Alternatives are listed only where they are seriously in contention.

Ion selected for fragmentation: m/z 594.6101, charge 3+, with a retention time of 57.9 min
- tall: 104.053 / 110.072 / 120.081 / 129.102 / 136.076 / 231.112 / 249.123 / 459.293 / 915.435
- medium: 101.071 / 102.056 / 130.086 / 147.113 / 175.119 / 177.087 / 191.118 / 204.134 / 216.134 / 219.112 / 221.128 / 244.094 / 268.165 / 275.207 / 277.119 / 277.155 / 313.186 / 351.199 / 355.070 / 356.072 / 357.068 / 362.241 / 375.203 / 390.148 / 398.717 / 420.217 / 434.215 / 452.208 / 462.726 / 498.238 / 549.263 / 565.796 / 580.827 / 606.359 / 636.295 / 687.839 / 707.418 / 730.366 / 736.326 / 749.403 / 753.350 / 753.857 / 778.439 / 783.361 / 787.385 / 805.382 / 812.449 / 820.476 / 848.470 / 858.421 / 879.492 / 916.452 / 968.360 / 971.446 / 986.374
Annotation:
147.11: y1 +K
275.21: y2 +K
362.24: y3 +S
459.29: y4 +P
606.36: y5 +F
707.42: y6 +T
778.44: y7 +A
879.49: y8 +T
565.80: y10^2+ +HN
687.84: y12^2+ +ED
753.35: y13^2+ +M
277.12: b2 +EF
129.10: y1-H2O
130.09: y1-NH3
390.15: b3-H2O
986.37: b8-H2O
102.06: a1
249.12: a2
313.19: int PSK
104.05: M immonium
110.07: H immonium
120.08: F immonium
753.86: y13^2+ M+1
Putative IDs:
- EFMEDHNTATFPSKK	99%
Mods: none
Molecular formula: C78H116N20O26S
Theoretical neutral mass: 1780.8090 Da
Cleavages seen: 11 of 14
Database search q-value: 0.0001
Neutral mass: 1780.808 Da

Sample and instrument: Protease: trypsin. The instrument used was Q Exactive.